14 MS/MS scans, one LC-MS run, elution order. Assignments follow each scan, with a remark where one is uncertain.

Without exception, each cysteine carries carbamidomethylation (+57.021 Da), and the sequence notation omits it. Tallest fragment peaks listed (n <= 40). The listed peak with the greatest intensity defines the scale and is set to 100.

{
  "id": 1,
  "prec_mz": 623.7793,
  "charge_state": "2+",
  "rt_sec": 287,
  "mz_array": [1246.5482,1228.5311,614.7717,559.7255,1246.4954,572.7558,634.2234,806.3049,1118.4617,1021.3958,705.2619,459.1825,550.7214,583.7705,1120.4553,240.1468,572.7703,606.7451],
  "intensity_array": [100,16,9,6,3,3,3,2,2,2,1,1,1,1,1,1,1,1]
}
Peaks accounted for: 634.2234 y4, 705.2619 y5, 806.3049 y6, 1021.3958 y8, 1118.4617 y9, 559.7255 y9++, 459.1825 y7-NH3++, 550.7214 y9-H2O++, 614.7717 precursor-H2O++, 1246.5482 precursor
Assignment: KPSQTASY(+79.97)ER
Est. probability: 0.95
Could also be: -
Monoisotopic mass: 1245.5391 Da; Order taken from the database: S3-Q4, S7-R10

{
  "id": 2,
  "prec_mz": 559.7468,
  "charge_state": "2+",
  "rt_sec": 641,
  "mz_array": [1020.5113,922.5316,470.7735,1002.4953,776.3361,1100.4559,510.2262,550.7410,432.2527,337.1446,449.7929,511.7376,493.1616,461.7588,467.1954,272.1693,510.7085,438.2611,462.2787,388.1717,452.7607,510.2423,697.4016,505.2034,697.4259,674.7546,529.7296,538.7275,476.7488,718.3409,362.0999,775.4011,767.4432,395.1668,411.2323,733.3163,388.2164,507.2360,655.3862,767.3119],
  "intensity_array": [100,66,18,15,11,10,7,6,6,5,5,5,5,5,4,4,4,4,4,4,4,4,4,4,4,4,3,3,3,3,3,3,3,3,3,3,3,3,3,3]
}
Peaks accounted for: 272.1693 y2, 697.4016 y6-H3PO4, 550.7410 precursor-H2O++
Assignment: S(+79.97)RSIS(+79.97)RPR
Est. probability: 0.50
Could also be: S(+79.97)RS(+79.97)ISRPR, 0.35

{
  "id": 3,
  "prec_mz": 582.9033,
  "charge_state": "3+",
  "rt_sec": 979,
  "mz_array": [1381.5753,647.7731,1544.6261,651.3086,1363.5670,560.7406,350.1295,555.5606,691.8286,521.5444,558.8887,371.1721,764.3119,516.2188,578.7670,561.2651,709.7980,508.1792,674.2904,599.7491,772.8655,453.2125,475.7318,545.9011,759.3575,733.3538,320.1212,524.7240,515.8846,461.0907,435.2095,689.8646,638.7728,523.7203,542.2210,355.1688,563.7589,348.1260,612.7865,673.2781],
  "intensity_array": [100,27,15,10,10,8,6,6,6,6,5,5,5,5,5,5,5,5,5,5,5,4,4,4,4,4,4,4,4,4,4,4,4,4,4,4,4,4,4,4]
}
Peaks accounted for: 560.7406 y9++, 647.7731 y11++, 1381.5753 y12, 1544.6261 y13, 638.7728 y11-H2O++, 1363.5670 y12-H2O, 764.3119 y13-NH3++
Assignment: DSYSSSRSDLY(+79.97)SSGR
Est. probability: 0.80
Could also be: DSYSSSRSDLYS(+79.97)SGR, 0.05

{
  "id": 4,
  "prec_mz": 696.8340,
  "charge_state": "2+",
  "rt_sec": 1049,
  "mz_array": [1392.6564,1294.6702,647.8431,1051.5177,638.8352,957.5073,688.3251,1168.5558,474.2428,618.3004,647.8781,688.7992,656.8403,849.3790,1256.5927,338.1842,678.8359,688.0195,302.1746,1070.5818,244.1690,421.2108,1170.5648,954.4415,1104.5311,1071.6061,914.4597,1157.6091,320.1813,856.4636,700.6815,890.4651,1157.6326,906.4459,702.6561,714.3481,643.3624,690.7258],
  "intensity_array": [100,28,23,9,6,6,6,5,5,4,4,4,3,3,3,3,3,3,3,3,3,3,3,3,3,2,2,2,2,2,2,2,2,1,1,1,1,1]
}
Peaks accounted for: 244.1690 y2, 954.4415 y8, 1168.5558 y10, 338.1842 b3, 849.3790 y7-H2O, 856.4636 y8-H3PO4, 957.5073 y9-H3PO4, 1070.5818 y10-H3PO4, 1157.6091 y11-H3PO4, 1051.5177 b10-H3PO4, 647.8431 precursor-H3PO4++, 688.3251 precursor-NH3++, 1392.6564 precursor
Assignment: HSLTSQSQIS(+79.97)PK
Est. probability: 0.60
Could also be: HSLTSQS(+79.97)QISPK, 0.15; HSLTS(+79.97)QSQISPK, 0.10

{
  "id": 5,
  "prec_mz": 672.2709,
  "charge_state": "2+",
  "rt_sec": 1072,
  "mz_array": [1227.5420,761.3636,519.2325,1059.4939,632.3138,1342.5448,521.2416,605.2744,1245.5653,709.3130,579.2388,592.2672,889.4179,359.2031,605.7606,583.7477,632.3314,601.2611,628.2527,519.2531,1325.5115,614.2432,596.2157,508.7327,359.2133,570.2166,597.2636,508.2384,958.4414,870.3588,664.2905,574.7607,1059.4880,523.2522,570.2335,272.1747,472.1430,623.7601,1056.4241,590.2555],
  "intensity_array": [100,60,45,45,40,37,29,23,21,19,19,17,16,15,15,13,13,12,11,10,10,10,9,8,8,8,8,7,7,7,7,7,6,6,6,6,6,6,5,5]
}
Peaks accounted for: 272.1747 y2, 359.2031 y3, 519.2325 y4, 632.3138 y5, 761.3636 y6, 889.4179 y7, 1056.4241 y8, 579.2388 y9++, 958.4414 y8-H3PO4, 1059.4880 y9-H3PO4, 570.2335 y9-H2O++, 614.2432 b6-H3PO4
Assignment: ADTS(+79.97)QEICSPR
Est. probability: 0.98
Could also be: -
Monoisotopic mass: 1342.5224 Da; Order taken from the database: A1-D2, P10-R11

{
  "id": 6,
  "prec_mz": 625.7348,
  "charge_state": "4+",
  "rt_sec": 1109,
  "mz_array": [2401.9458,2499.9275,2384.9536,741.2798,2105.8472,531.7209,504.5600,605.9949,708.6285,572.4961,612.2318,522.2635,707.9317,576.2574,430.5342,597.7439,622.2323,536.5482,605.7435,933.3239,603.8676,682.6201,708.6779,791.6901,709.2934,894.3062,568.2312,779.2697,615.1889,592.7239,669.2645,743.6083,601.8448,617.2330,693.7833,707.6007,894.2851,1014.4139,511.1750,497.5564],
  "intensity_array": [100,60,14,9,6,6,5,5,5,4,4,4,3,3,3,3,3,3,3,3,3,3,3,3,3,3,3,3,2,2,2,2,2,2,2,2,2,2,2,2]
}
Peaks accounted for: 522.2635 y4, 693.7833 y11++, 779.2697 b5, 894.3062 b6, 576.2574 y10-H3PO4++, 617.2330 b9-H2O++, 2499.9275 precursor
Assignment: DY(+79.97)TYRDYGHS(+79.97)SSRDDYPSR
Est. probability: 0.20
Could also be: DY(+79.97)TYRDYGHSS(+79.97)SRDDYPSR, 0.15; DY(+79.97)TYRDYGHSSS(+79.97)RDDYPSR, 0.15; DYTY(+79.97)RDYGHS(+79.97)SSRDDYPSR, 0.10

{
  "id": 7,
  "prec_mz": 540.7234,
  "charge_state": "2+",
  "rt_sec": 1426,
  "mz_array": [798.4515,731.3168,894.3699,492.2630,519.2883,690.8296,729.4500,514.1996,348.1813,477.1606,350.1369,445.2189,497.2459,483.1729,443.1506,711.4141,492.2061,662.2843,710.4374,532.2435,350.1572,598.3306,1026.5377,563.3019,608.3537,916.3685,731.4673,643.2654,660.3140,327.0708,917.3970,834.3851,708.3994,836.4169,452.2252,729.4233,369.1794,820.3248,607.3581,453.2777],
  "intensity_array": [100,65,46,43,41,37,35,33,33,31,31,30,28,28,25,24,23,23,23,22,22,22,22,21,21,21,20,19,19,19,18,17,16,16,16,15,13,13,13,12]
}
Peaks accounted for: 731.3168 y5, 894.3699 y6, 350.1369 b3, 514.1996 y3-NH3
Assignment: GEYAELY(+79.97)R
Est. probability: 0.90
Could also be: -
Monoisotopic mass: 1079.4325 Da; Order taken from the database: G1-E2, A4-R8

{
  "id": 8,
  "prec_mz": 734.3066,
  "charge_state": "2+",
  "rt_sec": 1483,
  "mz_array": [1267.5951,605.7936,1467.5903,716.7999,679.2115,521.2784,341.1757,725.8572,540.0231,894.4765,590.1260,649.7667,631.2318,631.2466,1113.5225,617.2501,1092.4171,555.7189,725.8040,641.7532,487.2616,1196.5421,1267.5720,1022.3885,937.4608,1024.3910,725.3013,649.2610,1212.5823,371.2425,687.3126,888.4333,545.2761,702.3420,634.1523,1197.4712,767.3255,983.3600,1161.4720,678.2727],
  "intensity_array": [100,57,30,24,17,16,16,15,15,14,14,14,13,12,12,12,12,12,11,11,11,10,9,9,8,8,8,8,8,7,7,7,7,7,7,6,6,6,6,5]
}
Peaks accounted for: 521.2784 y4, 1022.3885 y7, 649.2610 y10++, 1161.4720 b10, 1092.4171 y8-NH3, 341.1757 b4-H2O, 725.3013 precursor-H2O++, 725.8040 precursor-NH3++
Assignment: GITSSEEY(+79.97)TLCK
Est. probability: 0.75
Could also be: GITS(+79.97)SEEYTLCK, 0.05

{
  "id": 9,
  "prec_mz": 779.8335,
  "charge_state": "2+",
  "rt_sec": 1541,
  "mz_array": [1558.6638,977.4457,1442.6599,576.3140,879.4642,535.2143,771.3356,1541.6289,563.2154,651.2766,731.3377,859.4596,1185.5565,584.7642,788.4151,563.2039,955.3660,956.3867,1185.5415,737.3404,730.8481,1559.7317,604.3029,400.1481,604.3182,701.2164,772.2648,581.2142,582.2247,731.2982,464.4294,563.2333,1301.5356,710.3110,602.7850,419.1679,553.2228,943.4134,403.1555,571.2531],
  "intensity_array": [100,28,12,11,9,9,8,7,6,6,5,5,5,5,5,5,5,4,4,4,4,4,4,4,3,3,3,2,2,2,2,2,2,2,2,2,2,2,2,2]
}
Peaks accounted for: 576.3140 y5, 1301.5356 y11, 651.2766 y11++, 730.8481 precursor-H3PO4++
Assignment: AWSS(+79.97)QDEVSTNVR
Est. probability: 0.35
Could also be: AWS(+79.97)SQDEVSTNVR, 0.15

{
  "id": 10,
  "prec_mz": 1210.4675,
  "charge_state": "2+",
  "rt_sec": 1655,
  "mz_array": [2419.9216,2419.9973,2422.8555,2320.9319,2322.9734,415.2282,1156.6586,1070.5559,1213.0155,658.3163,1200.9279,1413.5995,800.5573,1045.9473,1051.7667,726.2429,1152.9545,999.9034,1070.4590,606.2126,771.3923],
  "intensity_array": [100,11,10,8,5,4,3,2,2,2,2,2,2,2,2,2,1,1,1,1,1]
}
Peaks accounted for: 415.2282 y5, 658.3163 y8, 771.3923 y9, 1070.5559 y12, 999.9034 y22++, 2419.9216 precursor
Assignment: CSSSSGGGS(+79.97)SGDEDGLELDGAPGGGK
Est. probability: 0.20
Could also be: CSSSSGGGSS(+79.97)GDEDGLELDGAPGGGK, 0.15; CSSSS(+79.97)GGGSSGDEDGLELDGAPGGGK, 0.15

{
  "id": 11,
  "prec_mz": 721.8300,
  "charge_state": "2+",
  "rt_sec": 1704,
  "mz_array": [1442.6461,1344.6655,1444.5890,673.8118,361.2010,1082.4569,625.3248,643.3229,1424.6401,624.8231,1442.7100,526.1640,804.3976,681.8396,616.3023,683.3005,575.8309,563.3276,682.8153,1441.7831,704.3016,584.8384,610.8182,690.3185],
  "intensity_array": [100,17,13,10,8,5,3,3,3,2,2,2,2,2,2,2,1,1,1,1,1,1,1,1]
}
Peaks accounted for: 361.2010 y2, 804.3976 y6, 526.1640 b4, 1082.4569 b9, 1442.6461 precursor
Assignment: S(+79.97)RSDITQVDWR
Est. probability: 0.55
Could also be: SRS(+79.97)DITQVDWR, 0.35

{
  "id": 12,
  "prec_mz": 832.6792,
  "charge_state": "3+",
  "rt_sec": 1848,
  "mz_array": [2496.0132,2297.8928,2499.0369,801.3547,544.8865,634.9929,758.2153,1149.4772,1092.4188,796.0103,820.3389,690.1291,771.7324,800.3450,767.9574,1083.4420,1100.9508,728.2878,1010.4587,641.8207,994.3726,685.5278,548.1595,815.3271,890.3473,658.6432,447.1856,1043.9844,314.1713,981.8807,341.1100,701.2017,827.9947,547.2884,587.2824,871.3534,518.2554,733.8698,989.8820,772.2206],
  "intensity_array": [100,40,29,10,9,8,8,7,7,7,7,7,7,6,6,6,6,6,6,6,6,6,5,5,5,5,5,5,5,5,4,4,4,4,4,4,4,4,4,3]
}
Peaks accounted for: 820.3389 y13++, 989.8820 y16++, 728.2878 y18+++, 2297.8928 y19, 314.1713 b3, 518.2554 b5, 587.2824 b6-H3PO4, 2496.0132 precursor
Assignment: VVDFGS(+79.97)ATY(+79.97)DDEHHSTLVSTR
Est. probability: 0.20
Could also be: VVDFGS(+79.97)ATYDDEHHS(+79.97)TLVSTR, 0.15; VVDFGS(+79.97)ATYDDEHHSTLVS(+79.97)TR, 0.10; VVDFGS(+79.97)ATYDDEHHST(+79.97)LVSTR, 0.05

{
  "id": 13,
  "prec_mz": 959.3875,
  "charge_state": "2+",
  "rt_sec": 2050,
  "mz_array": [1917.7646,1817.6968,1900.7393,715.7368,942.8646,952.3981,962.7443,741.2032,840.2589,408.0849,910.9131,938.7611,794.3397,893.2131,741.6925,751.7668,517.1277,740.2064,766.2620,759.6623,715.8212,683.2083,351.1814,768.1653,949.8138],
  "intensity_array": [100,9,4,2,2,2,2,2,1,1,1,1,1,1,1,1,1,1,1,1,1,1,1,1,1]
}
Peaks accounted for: 351.1814 b3, 1917.7646 precursor
Assignment: NHVCQY(+79.97)Y(+79.97)IYELQK
Est. probability: 0.30
Could also be: NHVCQY(+79.97)YIY(+79.97)ELQK, 0.15; NHVCQYY(+79.97)IY(+79.97)ELQK, 0.15

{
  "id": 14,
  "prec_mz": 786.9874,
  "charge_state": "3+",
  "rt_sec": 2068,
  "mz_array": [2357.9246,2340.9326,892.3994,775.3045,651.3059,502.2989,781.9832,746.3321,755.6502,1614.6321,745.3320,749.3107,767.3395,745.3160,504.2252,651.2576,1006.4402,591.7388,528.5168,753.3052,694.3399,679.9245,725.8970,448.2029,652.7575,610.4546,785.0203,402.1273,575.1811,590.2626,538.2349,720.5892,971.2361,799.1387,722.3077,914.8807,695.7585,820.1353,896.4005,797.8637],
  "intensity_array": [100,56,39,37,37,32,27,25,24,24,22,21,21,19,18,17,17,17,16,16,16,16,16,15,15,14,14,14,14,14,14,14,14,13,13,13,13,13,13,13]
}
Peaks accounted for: 502.2989 y4, 745.3320 y5, 892.3994 y6, 1006.4402 y7, 651.3059 b6, 1614.6321 b15, 402.1273 int. DGDN
Assignment: DGEHVIDQGDDGDNFY(+79.97)VIDR
Est. probability: 0.90
Could also be: -
Monoisotopic mass: 2357.9438 Da; Order taken from the database: D1-I6, D7-D13, V17-R20

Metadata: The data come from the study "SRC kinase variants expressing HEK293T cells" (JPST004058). The sample originates from Homo sapiens. Conditions of this sample: strain: HEK293T; material: cell lysate; extract: TiO2 phosphopeptide enrichment. Proteins were digested with trypsin.